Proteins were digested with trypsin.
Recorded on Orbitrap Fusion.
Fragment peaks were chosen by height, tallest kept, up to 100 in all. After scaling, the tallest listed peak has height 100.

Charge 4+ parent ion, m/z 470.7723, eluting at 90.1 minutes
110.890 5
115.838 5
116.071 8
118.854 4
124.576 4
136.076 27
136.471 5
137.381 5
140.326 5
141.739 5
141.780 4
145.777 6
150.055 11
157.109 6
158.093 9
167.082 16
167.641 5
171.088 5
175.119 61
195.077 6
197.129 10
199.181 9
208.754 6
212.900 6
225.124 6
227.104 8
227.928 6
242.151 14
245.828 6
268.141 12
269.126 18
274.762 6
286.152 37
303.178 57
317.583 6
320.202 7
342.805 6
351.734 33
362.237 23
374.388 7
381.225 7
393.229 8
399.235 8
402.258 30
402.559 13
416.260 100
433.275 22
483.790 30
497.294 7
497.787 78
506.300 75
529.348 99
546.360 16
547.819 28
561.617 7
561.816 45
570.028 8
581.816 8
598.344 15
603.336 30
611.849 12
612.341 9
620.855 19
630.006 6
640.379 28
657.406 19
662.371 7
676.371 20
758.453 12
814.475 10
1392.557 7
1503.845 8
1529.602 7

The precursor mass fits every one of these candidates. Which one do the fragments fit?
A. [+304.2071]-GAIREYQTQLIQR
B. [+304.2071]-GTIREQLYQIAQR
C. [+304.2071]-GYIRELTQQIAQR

A. The number of matched b and y ions is 14 for A, 3 for B and 3 for C.

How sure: near certain, 99%
Assignments: 136.076 is imm(Y); 157.109 is y1-H2O; 158.093 is y1-NH3; 175.119 is y1; 242.151 is internal QL; 286.152 is y2-NH3; 303.178 is y2; 351.734 is b4^2+; 362.237 is b1; 399.235 is y3-NH3; 416.260 is y3; 433.275 is b2; 497.787 is b6^2+; 529.348 is y4; 546.360 is b3; 561.816 is b7^2+; 603.336 is b8-H2O^2+; 612.341 is b8^2+; 640.379 is y5-NH3; 657.406 is y5; 676.371 is b9^2+; 758.453 is y6; 814.475 is b5-NH3